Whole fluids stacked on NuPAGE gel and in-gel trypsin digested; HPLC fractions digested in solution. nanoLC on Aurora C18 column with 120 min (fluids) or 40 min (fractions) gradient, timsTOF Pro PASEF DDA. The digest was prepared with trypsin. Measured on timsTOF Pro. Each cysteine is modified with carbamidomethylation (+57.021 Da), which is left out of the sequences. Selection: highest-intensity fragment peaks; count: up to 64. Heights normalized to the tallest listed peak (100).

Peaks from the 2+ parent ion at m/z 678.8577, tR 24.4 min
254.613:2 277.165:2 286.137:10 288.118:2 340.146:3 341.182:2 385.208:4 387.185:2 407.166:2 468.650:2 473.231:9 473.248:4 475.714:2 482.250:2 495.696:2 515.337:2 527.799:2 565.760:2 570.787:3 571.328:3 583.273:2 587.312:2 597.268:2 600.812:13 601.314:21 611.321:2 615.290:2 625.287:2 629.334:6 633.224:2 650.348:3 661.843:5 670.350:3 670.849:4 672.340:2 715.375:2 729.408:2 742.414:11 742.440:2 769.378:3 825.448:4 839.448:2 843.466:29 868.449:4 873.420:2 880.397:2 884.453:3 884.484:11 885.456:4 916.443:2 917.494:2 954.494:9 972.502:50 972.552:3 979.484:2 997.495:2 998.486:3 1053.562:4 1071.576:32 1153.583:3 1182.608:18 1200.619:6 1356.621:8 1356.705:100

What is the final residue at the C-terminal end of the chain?
K = lysine.

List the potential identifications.
GVEVETIRPGDGK (firm)

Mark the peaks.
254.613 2 unknown
277.165 2 unknown
286.137 10 b3
288.118 2 unknown
340.146 3 unknown
341.182 2 unknown
385.208 4 b4
387.185 2 unknown
407.166 2 unknown
468.650 2 unknown
473.231 9 y5
473.248 4 unknown
475.714 2 unknown
482.250 2 unknown
495.696 2 unknown
515.337 2 unknown
527.799 2 unknown
565.760 2 unknown
570.787 3 unknown
571.328 3 unknown
583.273 2 unknown
587.312 2 unknown
597.268 2 unknown
600.812 13 y11²⁺
601.314 21 unknown
611.321 2 y6-H2O
615.290 2 b6
625.287 2 unknown
629.334 6 y6
633.224 2 unknown
650.348 3 y12²⁺
661.843 5 unknown
670.350 3 precursor-NH3²⁺
670.849 4 precursor-NH3²⁺+i
672.340 2 unknown
715.375 2 unknown
729.408 2 unknown
742.414 11 y7
742.440 2 unknown
769.378 3 unknown
825.448 4 y8-H2O
839.448 2 unknown
843.466 29 y8
868.449 4 unknown
873.420 2 unknown
880.397 2 unknown
884.453 3 unknown
884.484 11 b8
885.456 4 unknown
916.443 2 unknown
917.494 2 unknown
954.494 9 y9-H2O
972.502 50 y9
972.552 3 unknown
979.484 2 unknown
997.495 2 unknown
998.486 3 unknown
1053.562 4 y10-H2O
1071.576 32 y10
1153.583 3 b11
1182.608 18 y11-H2O
1200.619 6 y11
1356.621 8 unknown
1356.705 100 precursor

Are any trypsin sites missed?
It has none.

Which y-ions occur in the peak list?
y5, y6, y7, y8, y9, y10, y11 and y12.

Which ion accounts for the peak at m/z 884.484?
m/z 884.484 is labelled b8, which refers to the first 8 residues (GVEVETIR), charge 1+.